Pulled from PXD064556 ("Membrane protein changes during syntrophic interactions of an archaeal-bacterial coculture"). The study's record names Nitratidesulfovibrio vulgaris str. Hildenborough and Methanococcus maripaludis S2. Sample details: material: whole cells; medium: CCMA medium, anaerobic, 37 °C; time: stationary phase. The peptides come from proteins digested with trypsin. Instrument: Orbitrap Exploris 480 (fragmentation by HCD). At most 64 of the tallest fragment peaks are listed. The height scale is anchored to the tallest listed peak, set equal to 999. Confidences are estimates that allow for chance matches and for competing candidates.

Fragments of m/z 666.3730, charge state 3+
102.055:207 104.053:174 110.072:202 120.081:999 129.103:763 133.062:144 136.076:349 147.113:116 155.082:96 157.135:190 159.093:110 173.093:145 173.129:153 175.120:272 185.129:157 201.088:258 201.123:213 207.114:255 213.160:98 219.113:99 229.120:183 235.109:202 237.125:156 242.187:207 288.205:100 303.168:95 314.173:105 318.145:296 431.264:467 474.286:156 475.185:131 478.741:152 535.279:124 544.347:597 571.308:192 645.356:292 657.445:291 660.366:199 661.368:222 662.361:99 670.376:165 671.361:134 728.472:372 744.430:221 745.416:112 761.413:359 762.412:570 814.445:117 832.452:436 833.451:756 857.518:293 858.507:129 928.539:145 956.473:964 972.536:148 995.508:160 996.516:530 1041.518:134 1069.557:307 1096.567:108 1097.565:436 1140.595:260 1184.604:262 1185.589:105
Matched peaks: 102.055 (immonium E); 133.062 (y1+); 303.168 (y3+); 314.173 (internal-ALE); 431.264 (y4+); 478.741 (b9++); 535.279 (b10++); 544.347 (y5+); 571.308 (b5+); 660.366 (precursor-H2O+++); 670.376 (b6+); 728.472 (y7+); 857.518 (y8+); 928.539 (y9+); 956.473 (b9+); 1069.557 (b10+); 1140.595 (b11+)
Proposed sequence: KALEEVNGDLAEAILKLGN (almost certain, 99%)
Elemental formula: C87H149N23O30; Calculated monoisotopic mass: 1996.0841 Da; Share of listed intensity explained: 29%; Source protein: Nascent polypeptide-associated complex protein (nac, Q6M0I0); Taxon: Methanococcus maripaludis; Measured neutral mass: 1996.097 Da; Residues the ladder does not order: K1-E5, N7-D9, A13-I14, L17-G18
Likely co-fragmented peptide: FSTYATWWIR (2+), giving 175.120 (y1+); 235.109 (b2+); 288.205 (y2+); 474.286 (y3+); 761.413 (y5+); 832.452 (y6+); 995.508 (y7+); 1096.567 (y8+)